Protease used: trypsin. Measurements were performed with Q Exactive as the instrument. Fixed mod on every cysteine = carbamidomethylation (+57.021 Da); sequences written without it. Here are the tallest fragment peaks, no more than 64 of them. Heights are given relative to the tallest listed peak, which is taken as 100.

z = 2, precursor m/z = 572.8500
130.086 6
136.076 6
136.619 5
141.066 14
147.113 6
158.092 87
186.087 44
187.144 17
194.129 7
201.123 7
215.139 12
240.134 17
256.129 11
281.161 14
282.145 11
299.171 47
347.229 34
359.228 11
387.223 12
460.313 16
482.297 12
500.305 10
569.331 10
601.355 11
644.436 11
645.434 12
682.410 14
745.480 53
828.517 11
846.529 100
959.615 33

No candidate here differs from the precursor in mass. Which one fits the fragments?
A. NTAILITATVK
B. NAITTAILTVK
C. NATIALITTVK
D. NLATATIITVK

B. The matched b and y ions number 3 for A, 9 for B, 5 for C and 6 for D.

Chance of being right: 0.99
Fragment matches:
| m/z | ion |
|---|---|
| 130.086 | y1-NH3 |
| 147.113 | y1 |
| 158.092 | a2 |
| 186.087 | b2 |
| 187.144 | int IT-CO |
| 201.123 | int TV |
| 215.139 | int IT |
| 281.161 | b3-H2O |
| 282.145 | b3-NH3 |
| 299.171 | b3 |
| 347.229 | y3 |
| 387.223 | int AITT |
| 460.313 | y4 |
| 644.436 | y6 |
| 745.480 | y7 |
| 828.517 | y8-H2O |
| 846.529 | y8 |
| 959.615 | y9 |